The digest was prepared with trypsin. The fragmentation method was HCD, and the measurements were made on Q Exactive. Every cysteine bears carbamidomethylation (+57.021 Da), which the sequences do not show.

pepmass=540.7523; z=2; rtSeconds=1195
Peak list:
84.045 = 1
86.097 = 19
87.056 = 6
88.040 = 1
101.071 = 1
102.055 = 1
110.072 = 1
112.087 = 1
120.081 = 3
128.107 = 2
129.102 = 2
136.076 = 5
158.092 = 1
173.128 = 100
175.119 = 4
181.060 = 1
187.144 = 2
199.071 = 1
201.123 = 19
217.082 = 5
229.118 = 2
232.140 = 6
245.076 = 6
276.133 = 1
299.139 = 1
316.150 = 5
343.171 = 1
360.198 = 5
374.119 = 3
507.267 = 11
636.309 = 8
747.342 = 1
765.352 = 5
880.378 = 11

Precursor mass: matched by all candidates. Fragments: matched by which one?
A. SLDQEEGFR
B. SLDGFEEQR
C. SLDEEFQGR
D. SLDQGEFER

C - SLDEEFQGR.

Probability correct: 0.99
Peaks accounted for: 84.045 (E-H2O immonium), 86.097 (L/I immonium), 88.040 (D immonium), 101.071 (Q immonium), 102.055 (E immonium), 112.087 (R-NH3 immonium), 120.081 (F immonium), 158.092 (y1-NH3), 173.128 (a2), 175.119 (y1), 201.123 (b2), 217.082 (internal-DE-CO), 229.118 (internal-LD), 232.140 (y2), 245.076 (internal-DE), 276.133 (internal-FQ), 316.150 (b3), 343.171 (y3-NH3), 360.198 (y3), 374.119 (internal-DEE), 507.267 (y4), 636.309 (y5), 747.342 (y6-H2O), 765.352 (y6), 880.378 (y7)